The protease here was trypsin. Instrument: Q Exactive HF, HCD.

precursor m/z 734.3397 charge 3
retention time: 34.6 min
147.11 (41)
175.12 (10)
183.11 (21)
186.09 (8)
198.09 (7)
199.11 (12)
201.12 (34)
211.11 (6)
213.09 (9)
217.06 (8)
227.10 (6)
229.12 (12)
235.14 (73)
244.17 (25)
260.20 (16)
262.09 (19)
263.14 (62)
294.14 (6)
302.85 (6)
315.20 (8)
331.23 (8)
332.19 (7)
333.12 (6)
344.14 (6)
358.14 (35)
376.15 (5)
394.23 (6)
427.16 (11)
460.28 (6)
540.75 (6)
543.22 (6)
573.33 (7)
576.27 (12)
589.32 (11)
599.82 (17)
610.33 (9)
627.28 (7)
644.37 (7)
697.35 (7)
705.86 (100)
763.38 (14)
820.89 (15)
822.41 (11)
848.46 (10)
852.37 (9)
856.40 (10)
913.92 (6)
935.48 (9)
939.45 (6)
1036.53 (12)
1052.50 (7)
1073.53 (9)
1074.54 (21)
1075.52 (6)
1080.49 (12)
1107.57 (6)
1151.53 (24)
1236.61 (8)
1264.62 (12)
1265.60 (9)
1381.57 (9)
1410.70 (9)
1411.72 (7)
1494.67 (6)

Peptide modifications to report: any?
Yes. Modification list: oxidation on M3.

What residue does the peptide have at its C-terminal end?
Residue: lysine (K).

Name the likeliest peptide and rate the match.
EVM[+15.9949]NADDPDLQRPDEEAIK, probability 99%

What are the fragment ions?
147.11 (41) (y(1))
175.12 (10) (unassigned)
183.11 (21) (unassigned)
186.09 (8) (unassigned)
198.09 (7) (unassigned)
199.11 (12) (unassigned)
201.12 (34) (a(2))
211.11 (6) (b(2)-H2O)
213.09 (9) (unassigned)
217.06 (8) (unassigned)
227.10 (6) (unassigned)
229.12 (12) (b(2))
235.14 (73) (unassigned)
244.17 (25) (unassigned)
260.20 (16) (y(2))
262.09 (19) (unassigned)
263.14 (62) (unassigned)
294.14 (6) (unassigned)
302.85 (6) (unassigned)
315.20 (8) (unassigned)
331.23 (8) (y(3))
332.19 (7) (unassigned)
333.12 (6) (internal M[+15.9949]NA)
344.14 (6) (unassigned)
358.14 (35) (b(3)-H2O)
376.15 (5) (b(3))
394.23 (6) (unassigned)
427.16 (11) (unassigned)
460.28 (6) (y(4))
540.75 (6) (unassigned)
543.22 (6) (b(5)-H2O)
573.33 (7) (unassigned)
576.27 (12) (unassigned)
589.32 (11) (y(5))
599.82 (17) (y(10)++)
610.33 (9) (internal PDLQR)
627.28 (7) (unassigned)
644.37 (7) (unassigned)
697.35 (7) (y(12)-NH3++)
705.86 (100) (y(12)++)
763.38 (14) (y(13)++)
820.89 (15) (y(14)++)
822.41 (11) (unassigned)
848.46 (10) (unassigned)
852.37 (9) (unassigned)
856.40 (10) (y(15)++)
913.92 (6) (unassigned)
935.48 (9) (unassigned)
939.45 (6) (unassigned)
1036.53 (12) (unassigned)
1052.50 (7) (unassigned)
1073.53 (9) (unassigned)
1074.54 (21) (unassigned)
1075.52 (6) (unassigned)
1080.49 (12) (unassigned)
1107.57 (6) (unassigned)
1151.53 (24) (unassigned)
1236.61 (8) (unassigned)
1264.62 (12) (unassigned)
1265.60 (9) (unassigned)
1381.57 (9) (unassigned)
1410.70 (9) (unassigned)
1411.72 (7) (unassigned)
1494.67 (6) (unassigned)
Apparently also in the isolation window: ATSTATSGFAGAIGQK, 2+, precursor 734.38. Ions: 332.19 y(3) | 573.33 y(6) | 644.37 y(7) | 848.46 y(9) | 1107.57 y(12)